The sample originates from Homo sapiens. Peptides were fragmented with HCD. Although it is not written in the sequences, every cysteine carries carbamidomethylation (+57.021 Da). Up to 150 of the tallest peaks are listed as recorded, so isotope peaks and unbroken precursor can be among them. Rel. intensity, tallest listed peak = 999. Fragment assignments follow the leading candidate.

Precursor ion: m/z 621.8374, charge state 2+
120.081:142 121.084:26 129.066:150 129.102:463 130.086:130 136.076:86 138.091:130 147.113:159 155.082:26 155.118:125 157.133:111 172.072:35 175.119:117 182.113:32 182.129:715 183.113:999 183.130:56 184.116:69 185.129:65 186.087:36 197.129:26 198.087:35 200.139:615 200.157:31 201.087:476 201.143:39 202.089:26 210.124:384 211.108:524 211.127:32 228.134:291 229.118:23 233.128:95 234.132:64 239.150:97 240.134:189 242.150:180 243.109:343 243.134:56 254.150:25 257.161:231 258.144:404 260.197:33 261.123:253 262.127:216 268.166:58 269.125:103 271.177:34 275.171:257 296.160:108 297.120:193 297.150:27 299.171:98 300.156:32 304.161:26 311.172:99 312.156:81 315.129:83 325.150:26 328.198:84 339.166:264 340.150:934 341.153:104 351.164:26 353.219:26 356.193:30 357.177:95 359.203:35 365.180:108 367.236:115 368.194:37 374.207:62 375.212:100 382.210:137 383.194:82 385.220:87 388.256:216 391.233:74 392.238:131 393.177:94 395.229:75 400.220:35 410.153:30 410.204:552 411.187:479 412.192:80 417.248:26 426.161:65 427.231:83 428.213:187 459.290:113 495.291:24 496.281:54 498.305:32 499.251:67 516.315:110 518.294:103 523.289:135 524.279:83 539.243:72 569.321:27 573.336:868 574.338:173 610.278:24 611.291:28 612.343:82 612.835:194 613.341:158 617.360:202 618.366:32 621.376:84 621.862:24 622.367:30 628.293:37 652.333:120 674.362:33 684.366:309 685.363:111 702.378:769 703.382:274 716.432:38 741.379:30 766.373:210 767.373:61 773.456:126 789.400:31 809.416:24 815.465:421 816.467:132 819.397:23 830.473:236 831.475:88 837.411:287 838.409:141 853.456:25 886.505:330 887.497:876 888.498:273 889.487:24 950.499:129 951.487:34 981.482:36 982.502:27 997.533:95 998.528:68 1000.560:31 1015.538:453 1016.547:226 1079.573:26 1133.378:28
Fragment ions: 147.11 = y1+ +K, 275.17 = y2+ +Q, 388.26 = y3+ +L, 459.29 = y4+ +A, 516.32 = y5+ +G, 573.34 = y6+ +G, 702.38 = y7+ +E, 815.47 = y8+ +I, 886.51 = y9+ +A, 1015.54 = y10+ +E, 228.13 = b2+ +QV, 357.18 = b3+ +E, 428.21 = b4+ +A, 129.10 = y1-H2O+, 130.09 = y1-NH3+, 257.16 = y2-H2O+, 258.14 = y2-NH3+, 684.37 = y7-H2O+, 997.53 = y10-H2O+, 210.12 = b2-H2O+, 211.11 = b2-NH3+, 339.17 = b3-H2O+, 340.15 = b3-NH3+, 410.20 = b4-H2O+, 411.19 = b4-NH3+, 523.29 = b5-H2O+, 652.33 = b6-H2O+, 766.37 = b8-H2O+, 837.41 = b9-H2O+, 950.50 = b10-H2O+, 951.49 = b10-NH3+, 200.14 = a2+, 400.22 = a4+, 612.84 = precursor-H2O++, 129.07 = int(GA), 157.13 = int(AI-CO), 185.13 = int(AI), 186.09 = int(GGA), 201.09 = int(EA), 229.12 = int(VE), 242.15 = int(LQ), 243.13 = int(IE), 299.17 = int(GGAL), 300.16 = int(VEA), 315.13 = int(EGGA), 201.14 = a2+ isotope, 202.09 = int(EA) isotope, 211.13 = b2-H2O+ isotope, 341.15 = b3-NH3+ isotope, 412.19 = b4-NH3+ isotope, 574.34 = y6+ isotope, 613.34 = precursor-H2O++ isotope, 685.36 = y7-H2O+ isotope, 703.38 = y7+ isotope, 767.37 = b8-H2O+ isotope, 816.47 = y8+ isotope, 838.41 = b9-H2O+ isotope, 998.53 = y10-H2O+ isotope, 1016.55 = y10+ isotope
Peptide call: QVEAIEGGALQK
Posterior probability: 0.99
Chemical formula: C53H91N15O19
Calculated mass: 1241.6616 Da
Share of listed intensity explained: 60%
Bonds covered: 10 of 11
Protein's organism: Homo sapiens
Precursor neutral mass: 1241.660 Da
Order not shown by the fragments: Q1-V2